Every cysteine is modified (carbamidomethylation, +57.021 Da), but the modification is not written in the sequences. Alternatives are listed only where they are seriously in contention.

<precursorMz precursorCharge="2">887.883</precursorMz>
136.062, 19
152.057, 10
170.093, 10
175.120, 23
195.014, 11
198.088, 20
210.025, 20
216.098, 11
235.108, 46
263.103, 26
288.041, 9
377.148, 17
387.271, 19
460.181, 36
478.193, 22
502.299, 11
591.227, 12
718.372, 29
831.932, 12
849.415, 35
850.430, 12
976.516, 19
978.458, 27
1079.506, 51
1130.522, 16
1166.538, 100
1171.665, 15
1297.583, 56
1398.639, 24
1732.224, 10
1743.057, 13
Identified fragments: 175.120 [y1+], 198.088 [NT-H2O internal], 216.098 [NT internal], 235.108 [a2+], 263.103 [b2+], 377.148 [b3+], 387.271 [y3+], 460.181 [b4-H2O+], 478.193 [b4+], 502.299 [y4+], 591.227 [b5-H2O+], 718.372 [y6+], 849.415 [y7+], 978.458 [y8+], 1079.506 [y9+], 1166.538 [y10+], 1297.583 [y11+], 1398.639 [y12+]
Sequence: DFNTMSTEMSEDVIR
Certainty: 0.99
Modifications: none
Molecular formula: C72H115N19O29S2
Intensity explained: 76%
Bonds covered: 11 of 14
Protein: Formate acetyltransferase (pflB, Q99WZ7)
Residues: 200-214

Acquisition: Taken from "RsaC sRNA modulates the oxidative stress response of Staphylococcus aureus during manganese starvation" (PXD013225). Source species: Staphylococcus aureus. Conditions of this sample: material: cytoplasmic proteins; method: label-free nanoLC-MS/MS. Peptides were generated by digestion with trypsin.